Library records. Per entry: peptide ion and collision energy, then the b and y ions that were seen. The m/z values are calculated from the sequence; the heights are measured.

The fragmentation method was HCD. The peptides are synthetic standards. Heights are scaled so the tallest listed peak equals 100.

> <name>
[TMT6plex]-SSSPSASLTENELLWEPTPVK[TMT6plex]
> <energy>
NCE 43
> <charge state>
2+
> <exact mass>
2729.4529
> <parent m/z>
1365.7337
Ion m/z  Rel. Int.  Ion
317.202  19  b1+
376.276  73  y1+
404.234  26  b2+
475.344  7  y2+
491.266  41  b3+
572.397  100  y3+
673.445  11  y4+
675.351  23  b5+
746.388  26  b6+
770.497  40  y5+
833.420  33  b7+
899.540  5  y6+
946.504  19  b8+
1047.552  11  b9+
1085.619  4  y7+
1176.595  8  b10+
1290.637  9  b11+
1419.680  12  b12+
1532.764  5  b13+
1645.848  2  b14+

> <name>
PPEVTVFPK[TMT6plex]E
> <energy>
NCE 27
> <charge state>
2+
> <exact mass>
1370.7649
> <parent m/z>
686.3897
Ion m/z  Rel. Int.  Ion
195.113  4  b2+
324.155  15  b3+
423.224  24  b4+
505.318  5  y2+
524.271  18  b5+
602.371  100  y3+
612.863  7  b9++
623.340  23  b6+
637.863  24  y9++
749.440  98  y4+
770.408  20  b7+
848.508  30  y5+
949.556  51  y6+
1048.624  18  y7+
1177.667  10  y8+
1274.719  11  y9+

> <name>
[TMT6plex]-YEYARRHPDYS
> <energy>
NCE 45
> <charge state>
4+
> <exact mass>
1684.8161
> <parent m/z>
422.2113
Ion m/z  Rel. Int.  Ion
106.050  84  y1+
269.113  4  y2+
356.864  7  b6+++
393.234  100  b1+
434.902  11  b8+++
456.742  20  b5++
473.244  19  b9+++
522.276  93  b2+
534.793  20  b6++
651.849  6  b8++
685.339  27  b3+
756.377  19  b4+
912.478  13  b5+

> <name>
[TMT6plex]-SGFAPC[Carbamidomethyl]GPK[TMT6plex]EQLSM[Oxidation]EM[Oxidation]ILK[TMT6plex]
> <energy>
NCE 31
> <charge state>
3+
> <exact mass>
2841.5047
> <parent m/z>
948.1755
Ion m/z  Rel. Int.  Ion
317.202  17  b1+
376.276  83  y1+
489.360  33  y2+
521.292  50  b3+
592.329  100  b4+
602.444  17  y3+
680.876  17  b9++
745.397  50  b10++
809.427  50  b11++
865.969  50  b12++
909.485  33  b13++
1126.099  17  y15++

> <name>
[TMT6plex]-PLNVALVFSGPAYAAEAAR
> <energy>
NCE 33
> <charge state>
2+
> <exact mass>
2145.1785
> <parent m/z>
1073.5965
Ion m/z  Rel. Int.  Ion
175.119  42  y1+
317.193  35  y3+
440.307  57  b2+
446.236  7  y4+
517.273  8  y5+
554.350  88  b3+
653.418  97  b4+
724.456  93  b5+
751.373  10  y7+
837.540  86  b6+
919.463  20  y9+
936.608  100  b7+
976.485  34  y10+
1063.517  39  y11+
1083.676  33  b8+
1170.708  15  b9+
1210.585  72  y12+
1227.730  10  b10+
1309.654  36  y13+
1422.738  32  y14+
1493.775  42  y15+
1592.843  12  y16+
1706.886  9  y17+

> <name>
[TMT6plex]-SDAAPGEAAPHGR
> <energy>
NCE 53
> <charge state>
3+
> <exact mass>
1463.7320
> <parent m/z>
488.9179
Ion m/z  Rel. Int.  Ion
175.119  14  y1+
185.103  4  y3++
232.140  11  y2+
233.630  2  y4++
317.202  9  b1+
369.199  8  y3+
432.229  100  b2+
466.252  15  y4+
503.266  43  b3+
537.289  4  y5+
574.303  24  b4+
608.326  4  y6+
671.356  2  b5+
728.378  4  b6+
794.390  4  y8+
857.420  1  b7+

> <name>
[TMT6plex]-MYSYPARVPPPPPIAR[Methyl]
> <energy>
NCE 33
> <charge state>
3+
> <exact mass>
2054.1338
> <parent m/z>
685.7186
Ion m/z  Rel. Int.  Ion
189.135  43  y1+
260.172  3  y2+
332.711  5  y6++
361.211  13  b1+
381.237  12  y7++
429.763  21  y8++
524.274  3  b2+
549.784  100  b7++
567.361  4  y5+
599.318  65  b8++
611.306  6  b3+
647.844  16  b9++
696.371  11  b10++
744.897  12  b11++
761.467  18  y7+
766.441  51  y14++
774.369  25  b4+
793.424  6  b12++
847.972  78  y15++
858.520  58  y8+
898.492  12  b14++
934.010  22  b15++
957.588  14  y9+

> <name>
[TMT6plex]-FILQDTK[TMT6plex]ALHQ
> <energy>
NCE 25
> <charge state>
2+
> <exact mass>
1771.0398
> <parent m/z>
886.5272
Ion m/z  Rel. Int.  Ion
284.135  14  y2+
377.239  8  b1+
397.219  4  y3+
468.257  5  y4+
490.323  10  b2+
603.407  8  b3+
652.903  4  b7++
688.421  8  b8++
731.465  6  b4+
744.963  31  b9++
813.493  100  b10++
846.492  24  b5+
926.562  23  y6+
947.540  2  b6+
1041.589  5  y7+
1169.648  5  y8+
1282.732  7  y9+
1304.798  4  b7+
1375.835  4  b8+
1395.816  4  y10+
1488.919  8  b9+

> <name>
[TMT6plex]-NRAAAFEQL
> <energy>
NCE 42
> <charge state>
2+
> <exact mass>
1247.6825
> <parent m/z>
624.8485
Ion m/z  Rel. Int.  Ion
132.102  30  y1+
260.160  9  y2+
321.698  22  b4++
344.213  17  b1+
357.216  41  b5++
430.751  49  b6++
495.272  100  b7++
500.314  15  b2+
559.301  23  b8++
571.351  6  b3+
642.388  15  b4+
713.426  34  b5+
860.494  20  b6+
905.484  2  y8+
989.537  29  b7+
1117.595  2  b8+

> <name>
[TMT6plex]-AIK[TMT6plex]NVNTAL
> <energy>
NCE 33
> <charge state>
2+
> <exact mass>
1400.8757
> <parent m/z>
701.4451
Ion m/z  Rel. Int.  Ion
203.139  1  y2+
301.207  12  b1+
414.291  8  b2+
418.230  1  y4+
443.300  14  b4++
492.834  29  b5++
549.855  57  b6++
600.379  89  b7++
635.898  100  b8++
771.549  2  b3+
885.592  3  b4+
984.661  3  b5+
988.599  5  y7+
1098.703  2  b6+
1101.683  4  y8+